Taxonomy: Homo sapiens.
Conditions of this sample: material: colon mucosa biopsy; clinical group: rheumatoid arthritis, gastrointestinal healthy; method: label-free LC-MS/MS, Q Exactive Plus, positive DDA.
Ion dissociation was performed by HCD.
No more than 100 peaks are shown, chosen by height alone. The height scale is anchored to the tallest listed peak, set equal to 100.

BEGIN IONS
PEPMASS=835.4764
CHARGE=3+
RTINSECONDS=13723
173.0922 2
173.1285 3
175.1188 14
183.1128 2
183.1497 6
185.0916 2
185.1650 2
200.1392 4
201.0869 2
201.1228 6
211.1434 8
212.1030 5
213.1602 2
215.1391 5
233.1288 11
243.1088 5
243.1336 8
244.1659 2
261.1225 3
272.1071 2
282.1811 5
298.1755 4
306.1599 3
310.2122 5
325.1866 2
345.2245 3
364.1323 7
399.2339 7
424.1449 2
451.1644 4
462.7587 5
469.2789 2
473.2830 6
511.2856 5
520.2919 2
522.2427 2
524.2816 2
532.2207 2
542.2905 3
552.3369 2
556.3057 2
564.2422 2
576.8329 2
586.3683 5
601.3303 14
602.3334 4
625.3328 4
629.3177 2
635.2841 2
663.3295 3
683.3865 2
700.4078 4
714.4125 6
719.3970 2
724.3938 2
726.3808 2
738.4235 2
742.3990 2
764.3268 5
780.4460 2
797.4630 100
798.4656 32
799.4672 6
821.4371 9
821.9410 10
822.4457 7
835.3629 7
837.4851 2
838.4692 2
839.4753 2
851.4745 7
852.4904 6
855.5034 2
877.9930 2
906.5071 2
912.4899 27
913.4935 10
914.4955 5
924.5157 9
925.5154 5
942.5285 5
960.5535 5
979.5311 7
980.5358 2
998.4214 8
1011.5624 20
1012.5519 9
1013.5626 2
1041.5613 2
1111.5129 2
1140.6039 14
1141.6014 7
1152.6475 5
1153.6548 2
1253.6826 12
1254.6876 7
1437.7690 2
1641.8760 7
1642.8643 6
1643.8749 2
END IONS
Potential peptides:
  VTVNQSLLSPLVLEVDPNIQAVR (confidence 99%)
Mods: none
Matched intensity: 69%
Bonds covered: 17 of 22
Protein match: Keratin, type II cytoskeletal 8 (KRT8, P05787)
Location: 66-88
Organism: Homo sapiens
Peak annotations: 175.1188 is y1 +R, 345.2245 is y3 +AV, 473.2830 is y4 +Q, 586.3683 is y5 +I, 700.4078 is y6 +N, 797.4630 is y7 +P, 399.2339 is y7^2, 912.4899 is y8 +D, 1011.5624 is y9 +V, 1140.6039 is y10 +E, 1253.6826 is y11 +L, 201.1228 is b2 +VT, 542.2905 is b5 +VNQ, 629.3177 is b6 +S, 742.3990 is b7 +L, 855.5034 is b8 +L, 942.5285 is b9 +S, 1152.6475 is b11 +PL, 683.3865 is y6-17, 780.4460 is y7-17, 183.1128 is b2-18, 282.1811 is b3-18, 524.2816 is b5-18, 724.3938 is b7-18, 837.4851 is b8-18, 838.4692 is b8-17, 924.5157 is b9-18, 173.1285 is a2, 601.3303 is a6, 714.4125 is a7, 183.1497 is int. PL-28, 185.0916 is int. SP, 185.1650 is int. LV-28, 211.1434 is int. PL, 212.1030 is int. PN, 213.1602 is int. LV, 215.1391 is int. LE-28, 243.1088 is int. NQ, 243.1336 is int. LE, 298.1755 is int. LSP, 310.2122 is int. PLV, 325.1866 is int. PNI, 552.3369 is int. PLVLE, 602.3334 is a6 13C, 798.4656 is y7 13C, 799.4672 is y7 13C2, 913.4935 is y8 13C, 914.4955 is y8 13C2, 925.5154 is b9-18 13C, 1141.6014 is y10 13C, 1153.6548 is b11 13C, 1254.6876 is y11 13C